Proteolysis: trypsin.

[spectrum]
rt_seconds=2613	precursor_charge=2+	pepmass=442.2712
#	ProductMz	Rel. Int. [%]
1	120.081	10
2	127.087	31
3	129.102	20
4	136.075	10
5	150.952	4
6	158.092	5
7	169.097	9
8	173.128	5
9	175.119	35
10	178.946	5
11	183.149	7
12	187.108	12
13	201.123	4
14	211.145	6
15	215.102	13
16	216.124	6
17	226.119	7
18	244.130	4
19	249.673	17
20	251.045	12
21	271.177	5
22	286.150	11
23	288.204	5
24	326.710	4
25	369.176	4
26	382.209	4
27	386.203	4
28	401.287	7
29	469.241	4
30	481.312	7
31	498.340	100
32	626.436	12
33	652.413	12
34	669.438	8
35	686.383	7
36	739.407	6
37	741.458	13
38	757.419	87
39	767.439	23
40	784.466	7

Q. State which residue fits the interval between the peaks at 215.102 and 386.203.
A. The spacing of 171.101 matches lysine (K) with carbamylation, whose residue mass is 171.101.

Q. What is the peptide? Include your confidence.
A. VDK(+43.01)PILR [0.90]

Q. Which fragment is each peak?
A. 175.119 = y1 +R | 288.204 = y2 +L | 401.287 = y3 +I | 498.340 = y4 +P | 249.673 = y4++ | 669.438 = y5 +K(+43.01) | 784.466 = y6 +D | 215.102 = b2 +VD | 386.203 = b3 +K(+43.01) | 158.092 = y1-NH3 | 271.177 = y2-NH3 | 481.312 = y4-NH3 | 652.413 = y5-NH3 | 326.710 = y5-NH3++ | 767.439 = y6-NH3 | 369.176 = b3-NH3 | 187.108 = a2 | 183.149 = internal PI-CO | 211.145 = internal PI

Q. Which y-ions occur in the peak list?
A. y1, y2, y3, y4, y5 and y6.